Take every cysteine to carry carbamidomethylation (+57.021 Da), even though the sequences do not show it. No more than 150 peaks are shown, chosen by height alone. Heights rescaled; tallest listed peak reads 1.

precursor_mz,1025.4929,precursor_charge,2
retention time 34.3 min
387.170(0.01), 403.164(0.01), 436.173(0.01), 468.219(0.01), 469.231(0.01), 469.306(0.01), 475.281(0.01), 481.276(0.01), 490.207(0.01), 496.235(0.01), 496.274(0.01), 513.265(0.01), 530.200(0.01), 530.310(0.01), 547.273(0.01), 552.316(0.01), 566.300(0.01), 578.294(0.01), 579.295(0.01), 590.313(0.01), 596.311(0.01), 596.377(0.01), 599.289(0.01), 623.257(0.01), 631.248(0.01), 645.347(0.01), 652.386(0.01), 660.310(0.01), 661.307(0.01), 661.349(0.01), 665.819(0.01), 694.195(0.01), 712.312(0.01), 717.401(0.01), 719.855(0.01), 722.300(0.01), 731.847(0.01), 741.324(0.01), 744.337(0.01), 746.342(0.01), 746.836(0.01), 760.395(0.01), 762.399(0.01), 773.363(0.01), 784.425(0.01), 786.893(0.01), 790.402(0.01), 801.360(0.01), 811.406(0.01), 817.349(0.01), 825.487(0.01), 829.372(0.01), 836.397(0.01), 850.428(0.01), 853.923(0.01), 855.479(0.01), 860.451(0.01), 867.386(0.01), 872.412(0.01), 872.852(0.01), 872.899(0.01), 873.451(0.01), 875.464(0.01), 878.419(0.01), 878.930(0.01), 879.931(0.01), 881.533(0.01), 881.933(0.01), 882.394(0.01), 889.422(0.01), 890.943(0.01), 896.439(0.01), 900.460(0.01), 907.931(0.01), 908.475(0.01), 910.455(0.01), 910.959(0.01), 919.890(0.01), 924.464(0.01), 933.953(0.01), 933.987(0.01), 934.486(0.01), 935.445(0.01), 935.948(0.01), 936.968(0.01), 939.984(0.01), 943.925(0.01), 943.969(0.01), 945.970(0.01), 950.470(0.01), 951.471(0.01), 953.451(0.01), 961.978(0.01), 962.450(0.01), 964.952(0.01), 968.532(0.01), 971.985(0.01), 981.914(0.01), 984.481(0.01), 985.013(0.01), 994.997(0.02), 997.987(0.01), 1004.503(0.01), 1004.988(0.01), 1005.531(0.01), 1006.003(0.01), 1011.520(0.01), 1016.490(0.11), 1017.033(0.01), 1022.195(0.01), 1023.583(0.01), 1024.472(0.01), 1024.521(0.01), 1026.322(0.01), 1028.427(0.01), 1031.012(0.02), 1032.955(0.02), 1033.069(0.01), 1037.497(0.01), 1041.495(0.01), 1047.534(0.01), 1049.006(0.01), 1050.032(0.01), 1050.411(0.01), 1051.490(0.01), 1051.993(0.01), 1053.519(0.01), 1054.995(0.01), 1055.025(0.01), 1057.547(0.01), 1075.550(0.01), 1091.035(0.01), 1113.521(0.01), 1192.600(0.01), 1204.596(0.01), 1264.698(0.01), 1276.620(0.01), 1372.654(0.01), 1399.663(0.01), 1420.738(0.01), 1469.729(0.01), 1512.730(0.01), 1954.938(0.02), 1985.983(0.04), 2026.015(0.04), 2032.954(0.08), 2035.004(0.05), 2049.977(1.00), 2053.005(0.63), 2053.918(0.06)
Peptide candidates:
- ETGKPM(ox)WEALTEADSVAAK 0.60
Observed mass: 2048.971 Da
Fragment assignments: 475.281 is y(5), 496.235 is b(5)-NH3, 513.265 is b(5), 590.313 is y(6), 660.310 is b(6), 661.307 is b(6) 13C, 661.349 is y(7), 773.363 is y(8)-NH3, 790.402 is y(8), 872.412 is b(16)-H2O++, 872.899 is b(16)-NH3++, 881.933 is y(16)++, 907.931 is b(17)-H2O++, 910.455 is y(17)++, 910.959 is y(17)++ 13C, 943.925 is b(18)-NH3++, 1016.490 is precursor-H2O++, 1057.547 is y(11)-H2O, 1075.550 is y(11), 1204.596 is y(12), 1372.654 is y(13)-H2O, 2049.977 is precursor

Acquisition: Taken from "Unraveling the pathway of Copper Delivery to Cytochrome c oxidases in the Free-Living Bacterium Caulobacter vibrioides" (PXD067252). Sample: Caulobacter vibrioides NA1000. The sample: strain: NA1000; material: whole cells. Protease for the digest: trypsin. Run on timsTOF Pro.